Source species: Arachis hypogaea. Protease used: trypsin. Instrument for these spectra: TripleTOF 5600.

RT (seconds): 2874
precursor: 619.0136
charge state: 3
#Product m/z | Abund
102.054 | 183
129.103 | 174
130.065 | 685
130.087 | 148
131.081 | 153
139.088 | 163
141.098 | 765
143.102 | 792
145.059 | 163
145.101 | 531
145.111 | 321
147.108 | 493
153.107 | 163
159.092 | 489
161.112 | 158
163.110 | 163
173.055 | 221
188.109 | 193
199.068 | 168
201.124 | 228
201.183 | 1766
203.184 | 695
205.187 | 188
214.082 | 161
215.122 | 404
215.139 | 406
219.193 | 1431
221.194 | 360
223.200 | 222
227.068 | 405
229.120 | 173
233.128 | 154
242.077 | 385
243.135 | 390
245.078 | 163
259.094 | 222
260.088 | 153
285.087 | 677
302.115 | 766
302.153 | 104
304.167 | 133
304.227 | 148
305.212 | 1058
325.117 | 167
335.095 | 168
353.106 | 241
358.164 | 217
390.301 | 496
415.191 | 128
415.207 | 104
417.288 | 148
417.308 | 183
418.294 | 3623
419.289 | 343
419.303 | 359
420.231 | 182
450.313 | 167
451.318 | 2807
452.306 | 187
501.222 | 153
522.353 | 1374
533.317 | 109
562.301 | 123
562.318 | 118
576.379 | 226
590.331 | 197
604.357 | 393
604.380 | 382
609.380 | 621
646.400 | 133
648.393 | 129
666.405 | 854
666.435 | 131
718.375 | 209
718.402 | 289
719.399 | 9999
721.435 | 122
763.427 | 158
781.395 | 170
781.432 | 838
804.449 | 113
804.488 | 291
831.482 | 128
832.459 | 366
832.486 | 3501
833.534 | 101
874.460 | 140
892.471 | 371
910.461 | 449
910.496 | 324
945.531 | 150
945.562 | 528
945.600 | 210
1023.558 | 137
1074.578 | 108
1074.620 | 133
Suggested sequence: [iTRAQ8plex]-IWDILEDGSAK[iTRAQ8plex]
P(correct): 0.99
Calculated mass: 1854.0348 Da | Precursor mass error: -8.5 ppm | Share of listed intensity explained: 59% | Backbone bonds with an ion: 10 of 10 | Measured neutral mass: 1854.019 Da | Order not fixed by the main ion series: none
Identified fragments:
y1: 451.318
y2: 522.353
y3: 609.380
y4: 666.405
y5: 781.432
y6: 910.461
y7: 1023.558
b1: 418.294
b2: 604.380
b3: 719.399
b4: 832.486
b5: 945.562
b6: 1074.620
y4-H2O: 648.393
y5-H2O: 763.427
y6-H2O: 892.471
a1: 390.301
a2: 576.379
a4: 804.488
internal-GS: 145.059
internal-DG: 173.055
internal-DGS-H2O: 242.077
internal-ED: 245.078
internal-DGS: 260.088
imm(E): 102.054
imm(W): 159.092
whole tag: 305.212